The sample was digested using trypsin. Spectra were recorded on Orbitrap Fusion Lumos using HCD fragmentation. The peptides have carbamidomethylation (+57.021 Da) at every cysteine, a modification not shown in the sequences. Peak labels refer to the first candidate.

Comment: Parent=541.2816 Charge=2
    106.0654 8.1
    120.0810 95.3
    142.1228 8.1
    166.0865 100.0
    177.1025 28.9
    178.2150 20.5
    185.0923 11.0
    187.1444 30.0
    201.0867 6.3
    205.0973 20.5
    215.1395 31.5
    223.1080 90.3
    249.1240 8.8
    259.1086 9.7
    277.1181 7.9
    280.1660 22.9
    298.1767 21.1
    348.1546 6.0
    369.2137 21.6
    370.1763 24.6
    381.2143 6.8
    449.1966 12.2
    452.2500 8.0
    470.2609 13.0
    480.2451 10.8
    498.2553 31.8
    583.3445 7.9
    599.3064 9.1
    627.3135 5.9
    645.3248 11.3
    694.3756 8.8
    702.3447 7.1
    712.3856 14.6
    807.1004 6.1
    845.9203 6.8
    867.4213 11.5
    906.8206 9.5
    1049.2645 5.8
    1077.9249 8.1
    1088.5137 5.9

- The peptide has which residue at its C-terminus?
  Phenylalanine, F.

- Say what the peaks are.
  - 166.09: y1 +F
- 223.11: y2 +G
- 370.18: y3 +F
- 867.42: y8
- 215.14: b2 +IT
- 583.34: b6
- 712.39: b7 +E
- 205.10: y2-18
- 381.21: b4-18
- 694.38: b7-18
- 187.14: a2
- 185.09: int. PS
- 201.09: int. AE
- 249.12: int. EF-28
- 259.11: int. EF-18
- 277.12: int. EF
- 280.17: int. PSL-18
- 298.18: int. PSL
- 348.15: int. AEF
- 369.21: int. PSLA
- 498.26: int. PSLAE
- 645.32: int. PSLAEF
- 120.08: imm. F

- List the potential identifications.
  ITPSLAEFGF - 0.95